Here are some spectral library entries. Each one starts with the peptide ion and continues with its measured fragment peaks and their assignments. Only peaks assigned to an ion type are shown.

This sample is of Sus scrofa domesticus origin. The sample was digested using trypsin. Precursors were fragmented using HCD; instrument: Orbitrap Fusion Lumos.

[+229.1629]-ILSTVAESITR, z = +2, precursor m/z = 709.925
158.092 68 y1-NH3+
175.119 312 y1+
230.170 999 whole tag
259.140 133 y2-NH3+
276.166 57 y2+
315.259 304 a1+
343.254 396 b1+
456.338 158 b2+
476.282 232 y4+
543.370 108 b3+
626.408 118 b4-H2O+
644.418 201 b4+
700.918 76 precursor-H2O++
725.475 63 b5-H2O+
743.485 220 b5+
775.429 60 y7+
814.523 185 b6+
943.567 162 b7+
963.509 269 y9+
1012.588 97 b8-H2O+
1030.598 106 b8+
1058.582 59 y10-H2O+
1076.592 396 y10+
Match confidence: 99%